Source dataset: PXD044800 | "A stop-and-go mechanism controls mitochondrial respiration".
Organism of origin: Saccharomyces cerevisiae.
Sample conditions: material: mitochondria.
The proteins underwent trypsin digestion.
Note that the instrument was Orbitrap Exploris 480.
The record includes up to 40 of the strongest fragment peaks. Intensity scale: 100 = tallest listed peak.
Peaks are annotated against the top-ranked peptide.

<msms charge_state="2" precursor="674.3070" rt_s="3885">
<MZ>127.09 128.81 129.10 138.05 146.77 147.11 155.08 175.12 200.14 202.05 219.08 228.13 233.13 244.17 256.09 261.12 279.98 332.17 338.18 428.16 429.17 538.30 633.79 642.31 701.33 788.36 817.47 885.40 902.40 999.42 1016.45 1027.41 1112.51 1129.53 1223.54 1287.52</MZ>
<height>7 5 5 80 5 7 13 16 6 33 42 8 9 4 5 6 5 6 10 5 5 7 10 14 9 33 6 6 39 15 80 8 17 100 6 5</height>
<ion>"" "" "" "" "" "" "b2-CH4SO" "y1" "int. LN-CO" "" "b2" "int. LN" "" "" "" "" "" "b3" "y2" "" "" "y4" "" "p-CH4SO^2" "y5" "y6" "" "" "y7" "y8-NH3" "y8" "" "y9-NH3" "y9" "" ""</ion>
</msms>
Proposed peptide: AM[Oxidation]LNNSM[Dioxidation]SLYR (0.90)
PTMs: oxidation on M2 and dioxidation on M7
Monoisotopic mass: 1346.5959 Da
Precursor mass error: +2.7 ppm
Cleavages seen: 8 of 10
Source protein: Succinate dehydrogenase [ubiquinone] iron-sulfur subunit, mitochondrial (SDH2, P21801)
Residues: 225-235
Taxon: Saccharomyces cerevisiae
Stretches of unproven order: A1-M2, S8-L9